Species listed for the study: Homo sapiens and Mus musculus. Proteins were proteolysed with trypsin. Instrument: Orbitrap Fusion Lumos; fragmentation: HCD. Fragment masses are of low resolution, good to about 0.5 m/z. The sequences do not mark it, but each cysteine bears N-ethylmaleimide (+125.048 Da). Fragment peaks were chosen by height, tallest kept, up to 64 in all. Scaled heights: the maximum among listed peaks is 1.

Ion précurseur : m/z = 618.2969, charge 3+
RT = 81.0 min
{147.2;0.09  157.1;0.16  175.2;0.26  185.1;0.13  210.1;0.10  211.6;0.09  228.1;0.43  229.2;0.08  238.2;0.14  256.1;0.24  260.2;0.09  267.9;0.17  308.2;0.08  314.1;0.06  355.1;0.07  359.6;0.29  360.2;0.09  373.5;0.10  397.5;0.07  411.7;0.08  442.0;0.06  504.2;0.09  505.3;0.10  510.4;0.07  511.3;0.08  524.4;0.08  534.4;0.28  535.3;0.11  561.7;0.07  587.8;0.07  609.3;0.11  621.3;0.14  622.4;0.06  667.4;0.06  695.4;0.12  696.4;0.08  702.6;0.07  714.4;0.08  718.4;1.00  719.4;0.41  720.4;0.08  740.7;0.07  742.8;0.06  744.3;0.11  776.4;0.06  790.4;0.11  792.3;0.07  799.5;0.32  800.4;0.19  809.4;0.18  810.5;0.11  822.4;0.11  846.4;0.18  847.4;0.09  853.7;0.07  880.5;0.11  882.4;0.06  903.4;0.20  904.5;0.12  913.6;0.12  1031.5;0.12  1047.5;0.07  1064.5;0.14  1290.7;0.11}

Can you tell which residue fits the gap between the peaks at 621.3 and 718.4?
The two peaks differ by 97.1; this matches proline (P), residue mass 97.1.

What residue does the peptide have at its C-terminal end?
It is arginine (R).

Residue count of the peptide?
The peptide has 17 residues.

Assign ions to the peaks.
175.2 (y1 +R); 534.4 (y4 +PFD); 267.9 (y4 2+); 621.3 (y5 +S); 718.4 (y6 +P); 359.6 (y6 2+); 846.4 (y8 +GA); 903.4 (y9 +G); 1031.5 (y10 +Q); 1290.7 (y12 +MQ); 714.4 (y13 2+ +H); 742.8 (y14 2+ +G); 799.5 (y15 2+ +L); 157.1 (b1 +[Acetyl]-N); 256.1 (b2 +V); 185.1 (b3 2+ +L); 822.4 (b7); 411.7 (b7 2+); 504.2 (b9 2+ +QG); 1064.5 (b10 +G); 790.4 (y15-H2O 2+); 238.2 (b2-H2O); 1047.5 (b10-NH3); 228.1 (a2); 535.3 (y4 M+1); 622.4 (y5 M+1); 719.4 (y6 M+1); 847.4 (y8 M+1); 904.5 (y9 M+1)

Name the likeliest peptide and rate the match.
[Acetyl]-NVLGHMQQGGAPSPFDR (confidence 85%) / anything else (confidence 15%)

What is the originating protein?
ATP-dependent 6-phosphofructokinase, platelet type (PFKP, Q01813, Homo sapiens), residues 667 to 683 (other genes whose proteins hold it: 1).

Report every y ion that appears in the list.
y1, y4, y5, y6, y8, y9, y10, y12, y13, y14 and y15.

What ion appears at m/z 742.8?
m/z 742.8, ion y14 2+, the last 14 residues (GHMQQGGAPSPFDR), charge 2+.

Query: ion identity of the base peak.
At m/z 718.4: y6, corresponding to the last 6 residues (PSPFDR), charge 1+.